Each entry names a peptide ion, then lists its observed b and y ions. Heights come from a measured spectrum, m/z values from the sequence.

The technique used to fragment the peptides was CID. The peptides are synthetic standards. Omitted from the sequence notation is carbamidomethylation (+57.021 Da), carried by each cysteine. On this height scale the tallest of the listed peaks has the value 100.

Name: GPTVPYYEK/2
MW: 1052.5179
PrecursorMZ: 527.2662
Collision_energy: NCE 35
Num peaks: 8
155.0815 1 b2
256.1292 5 b3
350.1711 9 y5++
355.1976 13 b4
498.7555 1 y8++
699.3348 100 y5
798.4033 12 y6
899.4509 9 y7

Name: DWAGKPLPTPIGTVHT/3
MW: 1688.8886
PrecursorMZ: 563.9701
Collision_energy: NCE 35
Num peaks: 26
257.1244 6 y2
302.1135 61 b2
362.7030 66 y7++
373.1506 18 b3
384.7056 1 b7++
430.1721 4 b4
433.2320 5 b8++
457.2405 6 y4
461.7533 14 y9++
483.7558 24 b9++
514.2620 22 y5
518.2953 22 y10++
532.2822 2 b10++
588.8242 9 b11++
617.3350 2 b12++
627.3461 16 y6
630.8691 2 y12++
659.3799 45 y13++
667.8588 1 b13++
694.8984 100 y14++
724.3988 38 y7
768.4039 38 b7
785.9225 5 b15++
825.4465 2 y8
922.4993 2 y9
966.5043 29 b9

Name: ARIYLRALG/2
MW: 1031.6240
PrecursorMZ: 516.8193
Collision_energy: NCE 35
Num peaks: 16
189.1234 6 y2
228.1455 23 b2
260.1605 1 y3
341.2296 5 b3
387.2427 95 b6++
403.2502 2 y7++
416.2616 18 y4
422.7612 38 b7++
479.3033 53 b8++
481.3007 11 y8++
504.2929 17 b4
529.3456 28 y5
617.3770 25 b5
692.4090 62 y6
805.4930 100 y7
844.5152 1 b7

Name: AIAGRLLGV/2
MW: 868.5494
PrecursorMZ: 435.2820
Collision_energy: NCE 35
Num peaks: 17
175.1077 20 y2
185.1284 31 b2
256.1656 6 b3
288.1918 5 y3
313.1870 1 b4
343.2214 28 y7++
348.2318 4 b7++
376.7425 13 b8++
399.7634 9 y8++
401.2758 2 y4
469.2881 3 b5
557.3770 2 y5
582.3722 7 b6
614.3984 19 y6
685.4355 100 y7
695.4563 46 b7
752.4777 9 b8

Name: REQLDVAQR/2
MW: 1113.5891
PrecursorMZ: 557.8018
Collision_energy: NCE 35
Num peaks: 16
175.1190 7 y1
286.1510 7 b2
303.1775 2 y2
374.2146 3 y3
406.7167 2 b7++
414.2096 2 b3
473.2831 100 y4
527.2936 5 b4
588.3100 4 y5
642.3206 94 b5
701.3940 3 y6
741.3890 13 b6
812.4261 15 b7
829.4526 7 y7
940.4847 16 b8
958.4952 8 y8

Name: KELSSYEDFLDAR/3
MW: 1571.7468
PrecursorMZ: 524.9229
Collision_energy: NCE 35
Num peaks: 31
175.1190 4 y1
229.6341 1 b4++
237.6372 5 y4++
246.1561 18 y2
311.1714 20 y5++
354.6818 2 b6++
361.1830 92 y3
368.6848 14 y6++
371.2289 11 b3
419.2031 23 b7++
433.2061 12 y7++
458.2609 10 b4
474.2671 100 y4
476.7166 32 b8++
514.7378 7 y8++
545.2930 15 b5
550.2507 48 b9++
558.2538 4 y9++
601.7698 5 y10++
606.7928 38 b10++
621.3355 25 y5
658.3119 2 y11++
664.3063 30 b11++
699.8248 5 b12++
708.3563 20 b6
722.8332 1 y12++
736.3624 33 y6
837.3989 16 b7
865.4050 6 y7
952.4258 17 b8
1099.4943 9 b9

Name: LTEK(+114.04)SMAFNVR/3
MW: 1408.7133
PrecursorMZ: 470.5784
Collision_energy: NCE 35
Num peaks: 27
175.1190 4 y1
215.1390 17 b2
268.1530 15 y4++
274.1874 28 y2
293.6634 2 b4++
303.6715 31 y5++
337.1794 4 b5++
344.1816 3 b3
369.1918 14 y6++
388.2303 58 y3
402.6996 46 b6++
412.7078 5 y7++
438.2182 75 b7++
511.7524 14 b8++
533.7767 9 y8++
535.2987 100 y4
568.7739 5 b9++
586.3195 13 b4
598.2980 55 y9++
606.3358 88 y5
618.3081 3 b10++
648.8219 31 y10++
673.3515 8 b5
737.3763 3 y6
804.3920 15 b6
824.4083 2 y7
875.4291 6 b7

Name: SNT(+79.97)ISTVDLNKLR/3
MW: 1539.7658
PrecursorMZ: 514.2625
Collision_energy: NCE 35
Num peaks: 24
175.1190 5 y1
202.0822 11 b2
288.2030 6 y2
322.2161 10 y5++
379.7296 11 y6++
383.0963 12 b3
416.2980 5 y3
429.2638 13 y7++
479.7876 17 y8++
496.1803 33 b4
523.3036 100 y9++
530.3409 6 y4
579.8457 47 y10++
583.2123 2 b5
627.2923 2 b11++
643.4250 6 y5
670.3527 23 y11++
683.8344 2 b12++
684.2600 4 b6
727.3741 5 y12++
758.4519 8 y6
783.3284 4 b7
857.5203 4 y7
898.3553 2 b8

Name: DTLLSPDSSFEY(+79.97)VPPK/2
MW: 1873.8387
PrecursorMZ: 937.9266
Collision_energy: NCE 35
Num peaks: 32
330.1660 14 b3
341.2183 53 y3
440.2867 5 y4
443.2500 20 b4
523.7333 2 y8++
530.2820 26 b5
567.2494 1 y9++
624.7628 3 y10++
627.3348 2 b6
673.2892 17 y11++
683.3164 5 y5
716.8052 15 y12++
742.3618 6 b7
773.3473 32 y13++
812.3590 6 y6
829.3938 4 b8
829.8893 31 y14++
880.4131 13 y15++
916.4258 28 b9
959.4274 12 y7
1046.4595 12 y8
1063.4943 5 b10
1133.4915 9 y9
1192.5369 4 b11
1248.5184 8 y10
1345.5712 100 y11
1432.6031 89 y12
1435.5665 7 b12
1534.6349 63 b13
1545.6873 4 y13
1631.6876 2 b14
1728.7405 1 b15